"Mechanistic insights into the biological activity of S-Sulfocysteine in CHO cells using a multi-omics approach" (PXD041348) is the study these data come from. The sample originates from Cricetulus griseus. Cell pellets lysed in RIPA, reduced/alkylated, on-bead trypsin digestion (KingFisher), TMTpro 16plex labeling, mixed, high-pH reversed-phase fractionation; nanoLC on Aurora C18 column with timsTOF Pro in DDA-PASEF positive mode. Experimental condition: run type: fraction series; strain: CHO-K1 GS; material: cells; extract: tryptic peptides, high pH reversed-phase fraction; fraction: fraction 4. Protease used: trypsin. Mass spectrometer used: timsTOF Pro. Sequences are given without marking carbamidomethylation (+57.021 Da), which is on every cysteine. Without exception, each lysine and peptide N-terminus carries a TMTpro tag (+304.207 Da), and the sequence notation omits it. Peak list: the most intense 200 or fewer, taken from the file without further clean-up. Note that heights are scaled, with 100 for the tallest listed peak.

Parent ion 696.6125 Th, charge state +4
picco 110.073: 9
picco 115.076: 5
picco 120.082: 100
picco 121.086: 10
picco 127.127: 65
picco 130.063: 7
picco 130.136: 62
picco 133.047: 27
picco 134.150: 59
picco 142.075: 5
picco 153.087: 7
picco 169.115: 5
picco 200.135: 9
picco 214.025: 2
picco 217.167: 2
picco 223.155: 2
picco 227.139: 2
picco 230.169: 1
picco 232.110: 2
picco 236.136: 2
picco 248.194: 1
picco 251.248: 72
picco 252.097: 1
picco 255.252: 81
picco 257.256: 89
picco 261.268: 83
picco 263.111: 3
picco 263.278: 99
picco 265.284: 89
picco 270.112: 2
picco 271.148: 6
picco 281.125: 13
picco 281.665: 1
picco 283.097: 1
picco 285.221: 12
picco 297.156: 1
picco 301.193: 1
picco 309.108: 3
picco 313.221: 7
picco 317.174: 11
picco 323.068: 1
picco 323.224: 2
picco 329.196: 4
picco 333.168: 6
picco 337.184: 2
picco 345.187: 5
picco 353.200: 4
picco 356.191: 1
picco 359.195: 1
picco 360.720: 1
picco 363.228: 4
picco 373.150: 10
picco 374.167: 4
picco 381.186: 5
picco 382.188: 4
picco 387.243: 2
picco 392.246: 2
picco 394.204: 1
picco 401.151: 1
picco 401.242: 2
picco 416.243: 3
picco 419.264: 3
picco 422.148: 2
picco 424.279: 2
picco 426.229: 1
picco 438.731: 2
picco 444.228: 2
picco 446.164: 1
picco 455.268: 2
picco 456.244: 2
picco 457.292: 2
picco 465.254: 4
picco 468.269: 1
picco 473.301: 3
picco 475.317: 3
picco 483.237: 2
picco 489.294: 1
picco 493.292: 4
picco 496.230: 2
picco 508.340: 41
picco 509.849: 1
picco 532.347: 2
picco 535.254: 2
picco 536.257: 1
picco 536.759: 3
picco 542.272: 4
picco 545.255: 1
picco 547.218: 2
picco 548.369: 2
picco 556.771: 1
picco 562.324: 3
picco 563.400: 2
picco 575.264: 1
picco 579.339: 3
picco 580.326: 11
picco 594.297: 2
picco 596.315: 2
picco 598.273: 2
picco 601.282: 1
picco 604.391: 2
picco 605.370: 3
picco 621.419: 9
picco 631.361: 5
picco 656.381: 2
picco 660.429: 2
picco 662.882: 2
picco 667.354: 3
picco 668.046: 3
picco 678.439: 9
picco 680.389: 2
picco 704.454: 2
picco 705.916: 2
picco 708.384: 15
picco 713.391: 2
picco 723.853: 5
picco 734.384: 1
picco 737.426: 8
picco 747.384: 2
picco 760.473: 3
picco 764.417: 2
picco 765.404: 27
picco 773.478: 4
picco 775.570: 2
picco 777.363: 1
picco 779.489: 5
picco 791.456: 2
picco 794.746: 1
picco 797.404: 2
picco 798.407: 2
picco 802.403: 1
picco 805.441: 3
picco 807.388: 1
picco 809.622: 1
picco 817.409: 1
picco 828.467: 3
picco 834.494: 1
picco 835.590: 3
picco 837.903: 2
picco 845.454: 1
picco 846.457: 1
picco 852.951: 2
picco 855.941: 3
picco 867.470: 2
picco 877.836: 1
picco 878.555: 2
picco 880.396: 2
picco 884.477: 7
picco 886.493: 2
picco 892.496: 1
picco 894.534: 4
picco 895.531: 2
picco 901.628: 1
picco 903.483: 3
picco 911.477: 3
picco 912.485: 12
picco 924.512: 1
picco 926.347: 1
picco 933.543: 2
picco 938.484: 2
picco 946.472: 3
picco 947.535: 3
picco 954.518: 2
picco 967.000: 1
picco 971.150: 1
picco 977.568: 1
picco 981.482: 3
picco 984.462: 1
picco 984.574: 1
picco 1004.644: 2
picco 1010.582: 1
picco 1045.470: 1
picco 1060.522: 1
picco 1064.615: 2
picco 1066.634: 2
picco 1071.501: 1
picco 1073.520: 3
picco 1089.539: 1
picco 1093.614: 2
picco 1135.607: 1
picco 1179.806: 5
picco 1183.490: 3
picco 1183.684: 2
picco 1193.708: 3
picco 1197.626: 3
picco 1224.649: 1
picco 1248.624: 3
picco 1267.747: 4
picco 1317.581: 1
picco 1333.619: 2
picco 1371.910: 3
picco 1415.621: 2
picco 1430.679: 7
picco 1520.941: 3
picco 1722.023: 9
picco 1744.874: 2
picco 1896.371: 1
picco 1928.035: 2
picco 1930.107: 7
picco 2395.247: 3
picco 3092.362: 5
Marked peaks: 508.340 y2 | 621.419 y3 | 678.439 y4 | 779.489 y5 | 1064.615 y8 | 1224.649 y9 | 392.246 b1 | 493.292 b2 | 580.326 b3 | 708.384 b4 | 765.404 b5 | 912.485 b6 | 1333.619 b9 | 604.391 y3-NH3 | 947.535 y7-H2O | 747.384 b5-H2O | 680.389 a4 | 884.477 a6 | 374.167 internal TSQG | 422.148 internal CFN | 120.082 Imm-F | 127.127 reporter | 130.136 reporter | 134.150 reporter | 121.086 Imm-F isotope
Best candidate: STSQGFCFNILCVGETGIGK, 99%
Formula: C109[13C]14H197N27[15N]4O37S2
Explained intensity: 31%
Cleavages seen: 13 of 19
Stretches of unproven order: C7-N9, V13-E15, G19-K20